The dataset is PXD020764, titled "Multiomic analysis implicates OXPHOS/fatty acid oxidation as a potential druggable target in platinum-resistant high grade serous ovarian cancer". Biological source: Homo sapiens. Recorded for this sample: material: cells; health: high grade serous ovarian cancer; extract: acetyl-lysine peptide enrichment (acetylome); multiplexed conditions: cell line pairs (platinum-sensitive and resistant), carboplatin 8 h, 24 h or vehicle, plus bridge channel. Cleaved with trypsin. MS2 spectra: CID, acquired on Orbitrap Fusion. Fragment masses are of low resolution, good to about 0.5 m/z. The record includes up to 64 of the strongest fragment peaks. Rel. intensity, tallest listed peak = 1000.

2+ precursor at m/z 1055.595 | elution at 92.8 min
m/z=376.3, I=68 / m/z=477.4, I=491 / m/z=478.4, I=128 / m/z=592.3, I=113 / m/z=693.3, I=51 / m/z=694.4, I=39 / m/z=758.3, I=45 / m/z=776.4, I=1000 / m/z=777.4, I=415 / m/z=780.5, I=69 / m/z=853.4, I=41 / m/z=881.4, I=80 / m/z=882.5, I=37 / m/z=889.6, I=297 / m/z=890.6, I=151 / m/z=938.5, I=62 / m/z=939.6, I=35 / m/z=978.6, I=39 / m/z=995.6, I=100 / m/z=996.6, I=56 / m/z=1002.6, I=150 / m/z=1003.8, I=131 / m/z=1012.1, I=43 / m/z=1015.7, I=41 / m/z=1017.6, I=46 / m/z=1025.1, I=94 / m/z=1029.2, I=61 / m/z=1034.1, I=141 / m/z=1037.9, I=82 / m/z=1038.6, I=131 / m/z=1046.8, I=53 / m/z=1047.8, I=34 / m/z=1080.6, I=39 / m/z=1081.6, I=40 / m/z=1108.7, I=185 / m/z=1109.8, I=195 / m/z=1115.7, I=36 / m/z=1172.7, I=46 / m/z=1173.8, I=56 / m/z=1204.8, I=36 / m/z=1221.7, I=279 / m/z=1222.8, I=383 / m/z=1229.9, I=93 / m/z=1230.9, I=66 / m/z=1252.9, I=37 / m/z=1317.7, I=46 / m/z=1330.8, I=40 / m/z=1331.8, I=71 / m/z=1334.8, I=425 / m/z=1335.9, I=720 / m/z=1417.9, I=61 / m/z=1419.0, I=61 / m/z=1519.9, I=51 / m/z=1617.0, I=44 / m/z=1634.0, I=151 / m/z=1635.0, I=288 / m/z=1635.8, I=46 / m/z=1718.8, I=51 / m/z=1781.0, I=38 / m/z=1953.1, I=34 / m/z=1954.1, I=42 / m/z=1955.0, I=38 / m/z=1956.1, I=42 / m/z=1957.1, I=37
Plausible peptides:
- (+229.16)-TFNTSTGGLLLPSDTK(+229.16) (secure)
Modified residues: a TMT 6/10/11-plex tag on the N-terminus and a TMT 6/10/11-plex tag on K16
Molecular formula: C88[13C]8H158N20[15N]2O30
Matched intensity: 61%
Bond coverage: 10 of 15
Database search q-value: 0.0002
From protein: X-ray repair cross-complementing protein 6 (XRCC6, P12956)
Organism: Homo sapiens
Observed mass: 2109.175 Da
Stretches of unproven order: T1-T4, P12-D14
Marked peaks: y1 (376.3) | y2 (477.4) | y3 or b3 (592.3) | b4 (693.3) | y5-H2O (758.3) | y5 (776.4) | y5 M+1 (777.4) | b5 (780.5) | a6 (853.4) | b6 (881.4) | b6 M+1 (882.5) | y6 (889.6) | y6 M+1 (890.6) | b7 (938.5) | b7 M+1 (939.6) | b8-NH3 (978.6) | b8 (995.6) | b8 M+1 (996.6) | y7 (1002.6) | precursor-H2O²⁺ (1046.8) | a9 (1080.6) | b9 (1108.7) | y8 (1115.7) | y9 (1172.7) | b10-NH3 (1204.8) | b10 (1221.7) | y10 (1229.9) | y10 M+1 (1230.9) | b11-NH3 (1317.7) | y11 (1330.8) | b11 (1334.8) | y12 (1417.9) | y12 M+1 (1419.0) | b14-NH3 (1617.0) | b14 (1634.0)